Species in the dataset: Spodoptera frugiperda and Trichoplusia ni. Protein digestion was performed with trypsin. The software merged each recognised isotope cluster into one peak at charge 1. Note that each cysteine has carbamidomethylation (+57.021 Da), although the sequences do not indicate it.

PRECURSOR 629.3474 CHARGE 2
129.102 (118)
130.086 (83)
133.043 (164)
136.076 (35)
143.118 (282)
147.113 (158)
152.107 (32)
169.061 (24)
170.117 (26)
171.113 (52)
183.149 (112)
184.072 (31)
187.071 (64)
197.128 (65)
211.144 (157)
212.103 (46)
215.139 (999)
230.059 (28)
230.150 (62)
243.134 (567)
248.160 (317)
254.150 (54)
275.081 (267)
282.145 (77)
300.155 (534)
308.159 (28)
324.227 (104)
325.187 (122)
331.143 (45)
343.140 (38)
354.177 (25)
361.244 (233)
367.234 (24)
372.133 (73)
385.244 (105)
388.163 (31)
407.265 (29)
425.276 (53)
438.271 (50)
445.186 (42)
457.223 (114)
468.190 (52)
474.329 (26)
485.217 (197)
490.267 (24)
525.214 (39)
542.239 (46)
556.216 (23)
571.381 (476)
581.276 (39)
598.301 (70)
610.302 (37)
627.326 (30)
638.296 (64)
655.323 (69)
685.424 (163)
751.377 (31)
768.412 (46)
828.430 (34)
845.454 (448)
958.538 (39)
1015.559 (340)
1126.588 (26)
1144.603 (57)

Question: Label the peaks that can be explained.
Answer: 147.113 y1, 248.160 y2, 361.244 y3, 474.329 y4, 571.381 y5, 685.424 y6, 845.454 y7, 958.538 y8, 1015.559 y9, 1144.603 y10, 243.134 b2, 300.155 b3, 129.102 y1-H2O, 130.086 y1-NH3, 230.150 y2-H2O, 828.430 y7-NH3, 1126.588 y10-H2O, 282.145 b3-H2O, 215.139 a2, 143.118 internal-GI-CO, 169.061 internal-EG-H2O, 171.113 internal-GI, 183.149 internal-PI-CO, 187.071 internal-EG, 211.144 internal-PI, 212.103 internal-NP, 275.081 internal-CN, 324.227 internal-PII, 325.187 internal-NPI, 331.143 internal-GIC, 372.133 internal-CNP, 388.163 internal-ICN, 425.276 internal-PIIT, 438.271 internal-NPII, 445.186 internal-GICN, 485.217 internal-ICNP, 133.043 Imm-C(cam)

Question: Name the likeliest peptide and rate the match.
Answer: LEGICNPIITK 99%

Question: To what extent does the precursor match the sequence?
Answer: Using the theoretical m/z of 629.3472, one obtains an error of +0.3 ppm.

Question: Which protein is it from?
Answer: Heat shock 70 kDa protein cognate 4 (SFRICE003522.2, A0A2H1WFA2, Spodoptera frugiperda), residues 600 to 610 (other genes whose proteins hold it: 3).

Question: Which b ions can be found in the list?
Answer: b2 and b3.